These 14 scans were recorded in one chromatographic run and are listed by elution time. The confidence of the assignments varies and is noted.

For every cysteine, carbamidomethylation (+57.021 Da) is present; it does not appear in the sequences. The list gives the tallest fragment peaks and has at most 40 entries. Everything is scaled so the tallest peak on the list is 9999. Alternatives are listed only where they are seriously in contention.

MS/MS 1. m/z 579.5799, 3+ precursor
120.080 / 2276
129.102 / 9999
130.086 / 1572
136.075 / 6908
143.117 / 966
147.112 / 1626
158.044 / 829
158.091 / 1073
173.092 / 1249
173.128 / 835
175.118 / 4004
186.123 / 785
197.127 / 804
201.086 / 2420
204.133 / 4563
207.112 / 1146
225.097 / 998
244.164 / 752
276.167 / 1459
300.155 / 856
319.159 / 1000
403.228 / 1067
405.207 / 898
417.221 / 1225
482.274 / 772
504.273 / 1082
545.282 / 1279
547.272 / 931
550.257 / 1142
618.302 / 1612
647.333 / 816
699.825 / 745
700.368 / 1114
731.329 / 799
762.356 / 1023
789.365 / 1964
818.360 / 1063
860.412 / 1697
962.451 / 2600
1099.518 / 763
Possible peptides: unidentified
Neutral mass: 1735.718 Da

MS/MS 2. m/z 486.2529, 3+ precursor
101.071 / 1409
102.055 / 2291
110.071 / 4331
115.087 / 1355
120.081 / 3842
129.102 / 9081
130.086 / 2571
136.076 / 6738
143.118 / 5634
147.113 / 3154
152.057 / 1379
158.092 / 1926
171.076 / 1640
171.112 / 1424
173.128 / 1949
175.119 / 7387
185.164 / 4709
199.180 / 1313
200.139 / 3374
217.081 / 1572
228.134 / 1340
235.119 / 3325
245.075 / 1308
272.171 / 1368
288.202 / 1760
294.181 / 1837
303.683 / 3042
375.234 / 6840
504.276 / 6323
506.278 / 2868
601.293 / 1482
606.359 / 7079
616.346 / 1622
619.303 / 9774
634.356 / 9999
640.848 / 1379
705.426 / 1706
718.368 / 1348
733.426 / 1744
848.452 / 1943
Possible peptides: no reliable match
Neutral mass: 1455.737 Da

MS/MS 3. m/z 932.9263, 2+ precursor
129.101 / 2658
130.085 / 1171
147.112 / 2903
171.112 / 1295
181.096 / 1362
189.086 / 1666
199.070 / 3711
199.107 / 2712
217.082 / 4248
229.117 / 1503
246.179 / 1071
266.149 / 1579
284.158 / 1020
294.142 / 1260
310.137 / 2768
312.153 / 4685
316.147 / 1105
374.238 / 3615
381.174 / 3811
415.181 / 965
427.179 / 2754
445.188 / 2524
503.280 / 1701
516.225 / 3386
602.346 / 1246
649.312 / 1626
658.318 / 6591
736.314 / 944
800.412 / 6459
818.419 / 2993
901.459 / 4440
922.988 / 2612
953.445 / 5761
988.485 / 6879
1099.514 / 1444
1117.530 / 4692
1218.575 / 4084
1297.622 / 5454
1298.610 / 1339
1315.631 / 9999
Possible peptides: unidentified
Neutral mass: 1863.838 Da

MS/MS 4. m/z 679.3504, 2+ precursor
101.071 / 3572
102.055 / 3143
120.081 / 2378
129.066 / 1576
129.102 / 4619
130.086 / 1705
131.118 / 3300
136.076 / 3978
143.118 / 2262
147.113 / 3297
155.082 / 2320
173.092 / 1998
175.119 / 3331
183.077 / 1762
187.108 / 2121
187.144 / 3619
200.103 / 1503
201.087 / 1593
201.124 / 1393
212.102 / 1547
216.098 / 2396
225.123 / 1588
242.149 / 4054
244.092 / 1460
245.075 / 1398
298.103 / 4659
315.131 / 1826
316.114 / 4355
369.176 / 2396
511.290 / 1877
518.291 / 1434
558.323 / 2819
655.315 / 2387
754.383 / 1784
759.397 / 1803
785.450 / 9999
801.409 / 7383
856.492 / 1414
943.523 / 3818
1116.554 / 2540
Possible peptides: {"EADVSAPGLTAAQK": "95%"}
Monoisotopic mass: 1356.6885 Da
Protein match: CW-type domain-containing protein (PTTT1_LOCUS5299, A0A8J9S2Q7)
Neutral mass: 1356.686 Da
Peak identities:
m/z 101.071: imm Q
m/z 102.055: a1
m/z 129.102: y1-H2O
m/z 130.086: y1-NH3
m/z 147.113: y1
m/z 173.092: a2
m/z 183.077: b2-H2O
m/z 201.087: b2
m/z 298.103: b3-H2O
m/z 316.114: b3
m/z 511.290: internal PGLTAA
m/z 518.291: y5
m/z 785.450: y8
m/z 856.492: y9
m/z 943.523: y10

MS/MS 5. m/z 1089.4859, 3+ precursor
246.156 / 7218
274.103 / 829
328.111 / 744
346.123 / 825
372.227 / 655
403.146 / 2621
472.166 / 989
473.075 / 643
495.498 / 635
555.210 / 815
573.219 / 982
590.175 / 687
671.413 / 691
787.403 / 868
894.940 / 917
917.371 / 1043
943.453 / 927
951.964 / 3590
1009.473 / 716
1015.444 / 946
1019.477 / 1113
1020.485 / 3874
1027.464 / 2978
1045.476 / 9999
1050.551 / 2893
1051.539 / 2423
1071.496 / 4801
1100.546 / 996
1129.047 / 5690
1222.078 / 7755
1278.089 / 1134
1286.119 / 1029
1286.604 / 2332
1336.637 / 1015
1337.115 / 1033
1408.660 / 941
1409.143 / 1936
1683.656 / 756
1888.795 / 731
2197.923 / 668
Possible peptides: unknown
Neutral mass: 3265.436 Da

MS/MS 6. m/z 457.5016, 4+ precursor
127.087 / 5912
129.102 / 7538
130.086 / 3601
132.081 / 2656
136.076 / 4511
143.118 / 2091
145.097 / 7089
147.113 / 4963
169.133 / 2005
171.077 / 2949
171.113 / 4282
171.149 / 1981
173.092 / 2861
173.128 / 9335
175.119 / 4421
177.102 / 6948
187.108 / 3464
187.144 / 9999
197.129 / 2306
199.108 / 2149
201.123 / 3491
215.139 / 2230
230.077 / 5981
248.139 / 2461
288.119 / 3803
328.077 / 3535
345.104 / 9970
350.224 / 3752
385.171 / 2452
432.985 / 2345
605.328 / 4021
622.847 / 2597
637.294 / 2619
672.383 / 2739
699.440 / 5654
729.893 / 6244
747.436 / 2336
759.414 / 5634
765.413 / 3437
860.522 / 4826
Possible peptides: not identified
Neutral mass: 1825.977 Da

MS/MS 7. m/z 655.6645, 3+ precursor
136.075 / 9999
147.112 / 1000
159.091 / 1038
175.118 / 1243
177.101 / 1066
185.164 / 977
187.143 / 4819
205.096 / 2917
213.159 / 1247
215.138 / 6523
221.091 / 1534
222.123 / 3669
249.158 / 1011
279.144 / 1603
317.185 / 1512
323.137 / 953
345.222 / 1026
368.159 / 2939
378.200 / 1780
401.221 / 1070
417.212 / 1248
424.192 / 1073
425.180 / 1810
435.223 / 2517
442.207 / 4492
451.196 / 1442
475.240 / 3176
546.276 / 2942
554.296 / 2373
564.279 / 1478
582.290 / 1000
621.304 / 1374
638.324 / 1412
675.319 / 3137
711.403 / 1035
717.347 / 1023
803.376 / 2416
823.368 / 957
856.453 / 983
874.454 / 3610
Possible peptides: unknown
Neutral mass: 1963.972 Da

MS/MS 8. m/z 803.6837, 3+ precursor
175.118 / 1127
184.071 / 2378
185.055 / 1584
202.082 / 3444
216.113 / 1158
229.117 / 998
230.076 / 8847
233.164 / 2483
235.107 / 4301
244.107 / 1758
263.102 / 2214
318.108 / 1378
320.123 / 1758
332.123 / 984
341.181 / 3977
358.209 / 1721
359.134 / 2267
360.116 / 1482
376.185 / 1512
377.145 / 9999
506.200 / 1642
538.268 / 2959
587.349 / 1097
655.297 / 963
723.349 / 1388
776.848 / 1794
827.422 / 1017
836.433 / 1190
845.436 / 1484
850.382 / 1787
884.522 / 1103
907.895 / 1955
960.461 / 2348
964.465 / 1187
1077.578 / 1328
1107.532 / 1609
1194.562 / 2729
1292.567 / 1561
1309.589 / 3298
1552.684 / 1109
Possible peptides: no peptide assigned
Neutral mass: 2408.029 Da

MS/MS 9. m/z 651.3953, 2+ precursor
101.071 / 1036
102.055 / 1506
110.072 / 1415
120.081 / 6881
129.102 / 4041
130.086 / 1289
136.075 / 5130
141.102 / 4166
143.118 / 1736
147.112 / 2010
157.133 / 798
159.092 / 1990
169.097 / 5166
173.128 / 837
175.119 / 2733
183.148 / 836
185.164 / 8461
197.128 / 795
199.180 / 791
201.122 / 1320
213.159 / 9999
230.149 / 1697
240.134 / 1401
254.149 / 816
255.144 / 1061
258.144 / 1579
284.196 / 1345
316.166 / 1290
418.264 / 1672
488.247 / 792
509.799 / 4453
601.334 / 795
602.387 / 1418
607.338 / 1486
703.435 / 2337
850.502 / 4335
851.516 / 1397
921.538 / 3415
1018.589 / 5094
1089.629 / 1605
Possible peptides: no reliable match
Neutral mass: 1300.776 Da

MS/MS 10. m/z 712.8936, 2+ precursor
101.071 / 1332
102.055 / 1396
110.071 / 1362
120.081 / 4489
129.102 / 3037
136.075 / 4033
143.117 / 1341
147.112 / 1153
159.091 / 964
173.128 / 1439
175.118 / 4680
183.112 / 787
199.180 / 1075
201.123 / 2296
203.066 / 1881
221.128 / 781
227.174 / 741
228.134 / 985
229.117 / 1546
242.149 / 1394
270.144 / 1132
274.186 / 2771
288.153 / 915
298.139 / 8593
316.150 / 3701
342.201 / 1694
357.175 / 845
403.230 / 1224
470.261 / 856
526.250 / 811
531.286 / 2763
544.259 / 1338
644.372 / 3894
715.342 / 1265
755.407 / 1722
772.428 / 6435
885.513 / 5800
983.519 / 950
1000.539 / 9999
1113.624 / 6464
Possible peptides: none found
Neutral mass: 1423.773 Da

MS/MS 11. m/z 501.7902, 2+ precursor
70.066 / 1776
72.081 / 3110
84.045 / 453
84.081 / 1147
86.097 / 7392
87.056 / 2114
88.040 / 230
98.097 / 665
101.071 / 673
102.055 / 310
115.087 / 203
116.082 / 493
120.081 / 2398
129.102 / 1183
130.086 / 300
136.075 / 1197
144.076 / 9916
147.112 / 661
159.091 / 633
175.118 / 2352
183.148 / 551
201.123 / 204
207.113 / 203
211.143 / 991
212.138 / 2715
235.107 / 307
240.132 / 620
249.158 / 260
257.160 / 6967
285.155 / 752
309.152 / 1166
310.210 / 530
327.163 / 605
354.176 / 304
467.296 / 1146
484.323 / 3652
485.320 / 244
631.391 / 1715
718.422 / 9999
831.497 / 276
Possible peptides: no reliable match
Neutral mass: 1001.566 Da

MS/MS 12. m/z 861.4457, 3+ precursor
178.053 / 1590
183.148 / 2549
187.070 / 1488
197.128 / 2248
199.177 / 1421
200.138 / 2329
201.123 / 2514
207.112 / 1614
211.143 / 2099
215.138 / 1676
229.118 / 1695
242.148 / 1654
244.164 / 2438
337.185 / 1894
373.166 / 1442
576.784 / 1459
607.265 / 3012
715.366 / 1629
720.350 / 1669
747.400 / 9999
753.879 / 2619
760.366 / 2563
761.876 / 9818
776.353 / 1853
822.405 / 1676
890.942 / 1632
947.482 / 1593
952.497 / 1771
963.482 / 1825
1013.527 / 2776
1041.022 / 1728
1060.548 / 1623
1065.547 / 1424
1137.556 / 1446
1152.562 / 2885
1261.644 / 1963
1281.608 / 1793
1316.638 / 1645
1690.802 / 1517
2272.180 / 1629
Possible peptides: no reliable match
Neutral mass: 2581.315 Da

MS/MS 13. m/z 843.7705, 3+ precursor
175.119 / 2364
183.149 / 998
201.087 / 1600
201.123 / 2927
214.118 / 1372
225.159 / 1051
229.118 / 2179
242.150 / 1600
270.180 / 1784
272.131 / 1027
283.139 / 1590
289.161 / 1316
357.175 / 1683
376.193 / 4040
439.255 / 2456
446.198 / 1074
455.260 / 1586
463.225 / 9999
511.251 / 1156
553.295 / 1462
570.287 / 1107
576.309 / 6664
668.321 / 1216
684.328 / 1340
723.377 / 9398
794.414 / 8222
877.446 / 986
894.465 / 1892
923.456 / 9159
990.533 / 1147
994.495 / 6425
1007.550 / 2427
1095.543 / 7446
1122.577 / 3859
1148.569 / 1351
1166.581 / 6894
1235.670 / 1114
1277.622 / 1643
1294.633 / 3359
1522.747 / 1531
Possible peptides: no confident match
Neutral mass: 2528.290 Da

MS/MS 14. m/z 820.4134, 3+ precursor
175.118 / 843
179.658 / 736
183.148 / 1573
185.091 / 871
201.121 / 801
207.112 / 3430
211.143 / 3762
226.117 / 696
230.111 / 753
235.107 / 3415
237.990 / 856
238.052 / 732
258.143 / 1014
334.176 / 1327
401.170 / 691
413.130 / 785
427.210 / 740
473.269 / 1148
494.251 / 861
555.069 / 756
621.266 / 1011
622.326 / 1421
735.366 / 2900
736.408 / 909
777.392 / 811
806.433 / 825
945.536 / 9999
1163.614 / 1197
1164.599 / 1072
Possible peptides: none found
Neutral mass: 2458.218 Da

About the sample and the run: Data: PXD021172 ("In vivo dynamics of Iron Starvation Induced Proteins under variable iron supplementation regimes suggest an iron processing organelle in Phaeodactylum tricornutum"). Taxon: Phaeodactylum tricornutum. Sample details: material: cells. The proteins underwent trypsin digestion. Instrument = Q Exactive Plus.